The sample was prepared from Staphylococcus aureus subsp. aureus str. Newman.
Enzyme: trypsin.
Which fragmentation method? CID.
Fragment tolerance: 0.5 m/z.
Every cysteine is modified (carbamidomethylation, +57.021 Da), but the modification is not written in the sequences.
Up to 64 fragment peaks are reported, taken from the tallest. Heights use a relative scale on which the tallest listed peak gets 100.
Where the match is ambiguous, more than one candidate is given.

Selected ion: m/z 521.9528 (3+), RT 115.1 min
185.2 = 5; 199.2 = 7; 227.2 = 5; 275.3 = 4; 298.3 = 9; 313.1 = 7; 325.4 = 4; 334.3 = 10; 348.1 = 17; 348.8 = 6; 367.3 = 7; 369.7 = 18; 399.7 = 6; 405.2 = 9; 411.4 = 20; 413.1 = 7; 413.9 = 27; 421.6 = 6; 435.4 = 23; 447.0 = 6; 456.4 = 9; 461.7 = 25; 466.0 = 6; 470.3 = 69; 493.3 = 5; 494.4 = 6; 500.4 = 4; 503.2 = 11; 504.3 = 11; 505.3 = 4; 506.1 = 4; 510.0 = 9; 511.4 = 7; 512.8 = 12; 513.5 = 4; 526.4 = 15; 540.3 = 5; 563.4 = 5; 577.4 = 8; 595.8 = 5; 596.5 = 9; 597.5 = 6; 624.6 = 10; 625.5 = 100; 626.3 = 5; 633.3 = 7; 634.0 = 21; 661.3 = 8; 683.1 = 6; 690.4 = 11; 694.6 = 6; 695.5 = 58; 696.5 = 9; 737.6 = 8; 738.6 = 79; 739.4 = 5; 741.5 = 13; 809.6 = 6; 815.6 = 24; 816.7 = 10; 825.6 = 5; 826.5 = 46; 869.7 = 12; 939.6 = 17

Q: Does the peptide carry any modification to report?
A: Yes, it has a heavy SILAC label on R2 and a heavy SILAC label on R13.

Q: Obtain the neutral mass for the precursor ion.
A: With 1.00728 as the proton mass, (m/z − 1.00728) × 3 = 1562.837 Da.

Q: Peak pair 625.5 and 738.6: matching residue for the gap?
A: Delta = 113.1; match: leucine or isoleucine (L/I) (residue mass 113.1).

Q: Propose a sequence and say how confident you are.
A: DR[Label:13C(6)15N(4)]AENVMIVDLLR[Label:13C(6)15N(4)], 0.99

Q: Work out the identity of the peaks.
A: 185.2: y(1), 298.3: y(2), 348.1: b(6)++, 369.7: y(6)++, 411.4: y(3), 413.9: b(7)++, 435.4: y(7)++, 470.3: b(8)++, 526.4: y(4), 577.4: b(10)++, 625.5: y(5), 626.3: y(5) 13C, 634.0: b(11)++, 690.4: b(12)++, 695.5: b(6), 696.5: b(6) 13C, 738.6: y(6), 739.4: y(6) 13C, 826.5: b(7), 869.7: y(7), 939.6: b(8)

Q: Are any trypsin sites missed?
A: There are none.

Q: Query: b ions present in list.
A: b6, b7, b8, b10, b11 and b12.

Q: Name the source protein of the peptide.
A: Anthranilate/para-aminobenzoate synthase component I (pabB, A0A0H3K7H3), residues 230 to 242.